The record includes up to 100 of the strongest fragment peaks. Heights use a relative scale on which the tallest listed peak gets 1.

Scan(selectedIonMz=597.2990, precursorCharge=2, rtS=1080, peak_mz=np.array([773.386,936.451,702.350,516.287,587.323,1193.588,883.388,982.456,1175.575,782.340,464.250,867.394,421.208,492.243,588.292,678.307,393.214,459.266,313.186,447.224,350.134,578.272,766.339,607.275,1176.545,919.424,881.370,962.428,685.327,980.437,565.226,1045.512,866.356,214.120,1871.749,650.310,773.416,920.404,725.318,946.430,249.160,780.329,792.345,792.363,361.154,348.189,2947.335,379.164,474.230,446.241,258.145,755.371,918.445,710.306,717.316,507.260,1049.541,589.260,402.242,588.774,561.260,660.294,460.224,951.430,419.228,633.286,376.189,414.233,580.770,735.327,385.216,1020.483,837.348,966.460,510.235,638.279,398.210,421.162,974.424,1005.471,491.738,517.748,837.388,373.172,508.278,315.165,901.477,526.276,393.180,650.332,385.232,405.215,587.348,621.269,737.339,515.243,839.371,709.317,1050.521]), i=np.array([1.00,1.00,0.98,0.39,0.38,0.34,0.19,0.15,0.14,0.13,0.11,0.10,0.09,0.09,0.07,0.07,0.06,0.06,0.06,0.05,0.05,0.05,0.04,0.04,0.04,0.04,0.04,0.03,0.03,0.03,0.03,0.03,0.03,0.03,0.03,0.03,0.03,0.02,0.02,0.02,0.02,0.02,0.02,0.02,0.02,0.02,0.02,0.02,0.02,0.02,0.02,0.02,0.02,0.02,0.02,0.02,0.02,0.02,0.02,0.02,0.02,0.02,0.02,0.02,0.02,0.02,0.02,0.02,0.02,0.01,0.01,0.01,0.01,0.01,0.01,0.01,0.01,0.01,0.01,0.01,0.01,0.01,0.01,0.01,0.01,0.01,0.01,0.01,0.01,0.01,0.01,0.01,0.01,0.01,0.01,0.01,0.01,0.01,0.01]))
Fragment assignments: 402.242 = y3 +QVR | 459.266 = y4 +G | 516.287 = y5 +G | 587.323 = y6 +A | 702.350 = y7 +D | 773.386 = y8 +A | 936.451 = y9 +Y | 1049.541 = y10 +I | 258.145 = b3 +SGI | 421.208 = b4 +Y | 492.243 = b5 +A | 607.275 = b6 +D | 678.307 = b7 +A | 735.327 = b8 +G | 792.345 = b9 +G | 920.404 = b10 +Q | 385.216 = y3-NH3 | 685.327 = y7-NH3 | 755.371 = y8-H2O | 918.445 = y9-H2O | 919.424 = y9-NH3 | 474.230 = b5-H2O | 589.260 = b6-H2O | 660.294 = b7-H2O | 717.316 = b8-H2O | 393.214 = a4 | 464.250 = a5 | 650.310 = a7 | 588.292 = p-H2O++ | 1193.588 = p | 348.189 = int IYA | 350.134 = int YAD
Candidates:
* SGIYADAGGQVR, probability 99%
Modifications: none; Molecular formula: C50H80N16O18; Calculated mass: 1192.5836 Da; Precursor mass error: -0.2 ppm; Backbone bonds with an ion: 9 of 11; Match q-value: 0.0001; Organism: Caulobacter vibrioides; Precursor neutral mass: 1192.583 Da

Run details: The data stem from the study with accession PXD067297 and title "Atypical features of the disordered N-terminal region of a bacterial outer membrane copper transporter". The sample was sourced from Caulobacter vibrioides NA1000. Sample conditions: strain: NA1000; medium: PYE. Enzyme: trypsin. What were the spectra measured on? timsTOF Pro.